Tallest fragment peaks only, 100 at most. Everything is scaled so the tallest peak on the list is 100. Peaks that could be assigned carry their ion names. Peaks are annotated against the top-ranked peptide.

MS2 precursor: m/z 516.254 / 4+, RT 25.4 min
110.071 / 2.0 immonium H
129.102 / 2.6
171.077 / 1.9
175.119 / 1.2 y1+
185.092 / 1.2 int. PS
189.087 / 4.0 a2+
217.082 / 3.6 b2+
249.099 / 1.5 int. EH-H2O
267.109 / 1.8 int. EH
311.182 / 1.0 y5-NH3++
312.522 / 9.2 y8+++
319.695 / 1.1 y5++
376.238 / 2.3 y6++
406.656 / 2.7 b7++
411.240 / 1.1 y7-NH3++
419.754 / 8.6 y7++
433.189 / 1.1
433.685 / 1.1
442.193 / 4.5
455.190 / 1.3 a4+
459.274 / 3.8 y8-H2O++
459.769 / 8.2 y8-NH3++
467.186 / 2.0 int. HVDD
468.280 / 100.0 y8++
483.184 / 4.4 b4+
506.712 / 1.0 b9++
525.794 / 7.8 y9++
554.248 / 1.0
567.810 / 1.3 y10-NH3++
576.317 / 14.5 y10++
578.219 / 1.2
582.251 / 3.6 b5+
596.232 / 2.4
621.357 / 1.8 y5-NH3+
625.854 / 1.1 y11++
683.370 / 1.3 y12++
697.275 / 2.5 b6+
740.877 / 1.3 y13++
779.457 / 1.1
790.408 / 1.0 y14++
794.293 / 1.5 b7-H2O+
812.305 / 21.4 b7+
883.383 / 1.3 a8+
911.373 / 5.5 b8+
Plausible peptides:
1) SEEHVDDVTDPSIHLRGR (prob. 99%)
Modified residues: none
Matched intensity: 93%
Precursor neutral mass: 2060.987 Da
Residues the ladder does not order: S1-E2, E3-H4, H14-G17

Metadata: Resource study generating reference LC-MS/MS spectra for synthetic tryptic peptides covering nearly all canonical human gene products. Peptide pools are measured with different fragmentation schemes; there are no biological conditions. Sample conditions: run type: standard. Fragmented by HCD. No biological sample was used; the peptides were synthesised.